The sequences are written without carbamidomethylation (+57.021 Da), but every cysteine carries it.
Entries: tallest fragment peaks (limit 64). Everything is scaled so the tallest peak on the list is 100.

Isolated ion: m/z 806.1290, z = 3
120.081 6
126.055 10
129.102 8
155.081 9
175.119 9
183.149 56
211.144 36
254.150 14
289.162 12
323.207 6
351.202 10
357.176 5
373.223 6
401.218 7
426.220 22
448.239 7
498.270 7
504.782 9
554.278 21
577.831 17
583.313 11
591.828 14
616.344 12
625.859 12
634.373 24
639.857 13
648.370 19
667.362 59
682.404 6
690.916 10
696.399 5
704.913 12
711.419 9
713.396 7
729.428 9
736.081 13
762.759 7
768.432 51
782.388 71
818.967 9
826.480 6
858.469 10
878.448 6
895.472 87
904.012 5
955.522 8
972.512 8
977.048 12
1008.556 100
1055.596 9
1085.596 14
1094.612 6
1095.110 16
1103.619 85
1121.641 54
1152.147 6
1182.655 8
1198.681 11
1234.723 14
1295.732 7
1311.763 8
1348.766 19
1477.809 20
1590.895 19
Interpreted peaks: 175.119: y1 +R; 289.162: y2 +N; 426.220: y3 +H; 554.278: y4 +Q; 667.362: y5 +L; 782.388: y6 +D; 895.472: y7 +L; 448.239: y7++; 1008.556: y8 +L; 504.782: y8++; 1121.641: y9 +L; 1234.723: y10 +L; 1348.766: y11 +N; 1477.809: y12 +E; 1590.895: y13 +L; 977.048: y16++ +FSK; 1103.619: y19++ +PGV; 736.081: y19+++; 1152.147: y20++ +P; 768.432: y20+++; 211.144: b2 +IP; 826.480: b8; 1182.655: b11 +LEN; 591.828: b11++; 1295.732: b12 +L; 648.370: b12++; 704.913: b13++ +L; 878.448: y7-NH3; 1094.612: y19-H2O++; 1095.110: y19-NH3++; 583.313: b11-NH3++; 639.857: b12-NH3++; 696.399: b13-NH3++; 1055.596: b19-H2O++; 183.149: a2; 155.081: internal PG; 254.150: internal PGV; 351.202: internal PPGV; 357.176: internal LEN; 401.218: internal PGVF; 498.270: internal PPGVF; 616.344: internal PGVFSK; 120.081: Imm-F
Candidate: IPPGVFSKLENLLLLDLQHNR (confident, 99%)
PTMs: none
Monoisotopic mass: 2415.3638 Da
Mass error: +0.6 ppm
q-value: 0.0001
Protein: Prolargin (PRELP, P51888)
Protein's organism: Homo sapiens
Neutral mass: 2415.365 Da

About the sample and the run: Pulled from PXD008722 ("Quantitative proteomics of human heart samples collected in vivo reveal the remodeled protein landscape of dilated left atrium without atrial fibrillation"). Species of origin: Homo sapiens. Experimental condition: material: right atrium biopsy; clinical group: mitral valve regurgitation; fraction: 6. Proteins were subjected to digestion with trypsin. Mass spectrometer Q Exactive, fragmentation HCD.